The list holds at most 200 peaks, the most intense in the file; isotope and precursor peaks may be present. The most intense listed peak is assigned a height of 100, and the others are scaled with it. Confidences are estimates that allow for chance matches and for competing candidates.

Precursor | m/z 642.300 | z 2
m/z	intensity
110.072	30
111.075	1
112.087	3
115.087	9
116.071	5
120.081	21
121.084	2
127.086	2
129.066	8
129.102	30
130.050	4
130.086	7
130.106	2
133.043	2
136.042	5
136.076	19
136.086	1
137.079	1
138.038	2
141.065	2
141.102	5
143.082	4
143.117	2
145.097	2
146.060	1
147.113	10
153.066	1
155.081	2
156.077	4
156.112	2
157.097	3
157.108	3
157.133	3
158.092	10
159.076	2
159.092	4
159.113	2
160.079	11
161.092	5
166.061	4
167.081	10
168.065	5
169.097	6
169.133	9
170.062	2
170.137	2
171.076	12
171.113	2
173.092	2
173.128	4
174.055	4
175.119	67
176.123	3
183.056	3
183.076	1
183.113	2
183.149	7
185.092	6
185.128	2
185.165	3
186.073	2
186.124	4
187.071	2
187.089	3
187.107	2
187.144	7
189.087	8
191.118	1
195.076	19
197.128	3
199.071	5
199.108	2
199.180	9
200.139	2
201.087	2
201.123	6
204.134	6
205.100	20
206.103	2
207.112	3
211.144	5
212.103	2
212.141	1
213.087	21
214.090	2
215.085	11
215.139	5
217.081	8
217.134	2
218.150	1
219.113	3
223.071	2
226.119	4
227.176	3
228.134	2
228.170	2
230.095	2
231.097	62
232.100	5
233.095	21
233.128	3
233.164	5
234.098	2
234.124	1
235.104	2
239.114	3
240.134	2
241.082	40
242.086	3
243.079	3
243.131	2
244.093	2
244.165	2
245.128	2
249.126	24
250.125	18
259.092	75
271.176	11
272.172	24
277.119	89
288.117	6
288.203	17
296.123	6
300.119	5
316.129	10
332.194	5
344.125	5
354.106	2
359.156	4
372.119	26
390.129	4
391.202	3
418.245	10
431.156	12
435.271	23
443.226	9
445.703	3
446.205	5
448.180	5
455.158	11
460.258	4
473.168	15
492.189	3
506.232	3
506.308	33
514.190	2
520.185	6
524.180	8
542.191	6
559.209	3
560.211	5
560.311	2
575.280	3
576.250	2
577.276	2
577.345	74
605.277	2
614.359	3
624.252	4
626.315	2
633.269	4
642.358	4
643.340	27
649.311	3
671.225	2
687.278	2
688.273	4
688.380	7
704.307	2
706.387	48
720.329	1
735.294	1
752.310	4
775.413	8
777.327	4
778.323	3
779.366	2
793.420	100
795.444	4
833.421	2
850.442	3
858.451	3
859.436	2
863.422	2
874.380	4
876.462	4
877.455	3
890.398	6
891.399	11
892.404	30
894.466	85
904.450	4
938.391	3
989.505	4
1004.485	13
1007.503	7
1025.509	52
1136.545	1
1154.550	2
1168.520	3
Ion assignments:
y7	793.420
y8	894.466
b2	259.092
y5	577.345
y1	175.119
a2	231.097
y9	1025.509
y6	706.387
b2-H2O	241.082
y4	506.308
b3-H2O	372.119
y3	435.271
immonium F	120.081
int MT	233.095
int MT-CO	205.100
y2	288.203
b4-H2O	473.168
int TS-H2O	171.076
int MT-H2O	215.085
y2-NH3	271.176
y3-NH3	418.245
y1-NH3	158.092
int AA-CO	115.087
int TS	189.087
int SE	217.081
y7-H2O	775.413
y9-H2O	1007.503
y6-H2O	688.380
int SEA	288.117
int TS-CO	161.092
int SE-H2O	199.071
a2 iso1	232.100
int SEAA	359.156
int AA	143.082
y8-H2O	876.462
b3	390.129
int AF	219.113
y1 iso1	176.123
immonium R-NH3	112.087
y1-H2O	157.108
b2-H2O iso1	242.086
int EA	201.087
int MT-CO iso1	206.103
int MT iso1	234.098
int EA-CO	173.092
immonium F iso1	121.084
y10	1154.550
int AF-CO	191.118
int EA-H2O	183.076
y10-H2O	1136.545
First choice: EEMTSEAAFLR [99%]
Modified residues: none
Elemental formula: C54H86N14O20S
Monoisotopic mass: 1282.5864 Da
Intensity explained: 53%
Bonds covered: 10 of 10
Residues the ladder does not order: none

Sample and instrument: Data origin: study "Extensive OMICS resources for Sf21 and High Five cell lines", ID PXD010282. The study's record names Spodoptera frugiperda and Trichoplusia ni. Sample details: strain: Sf21; material: cells; extract: tryptic peptides, high pH reversed-phase prefractionated; method: MaxQuant Andromeda peak list, HCD FTMS. The protease here was trypsin. The software merged each recognised isotope cluster into one peak at charge 1.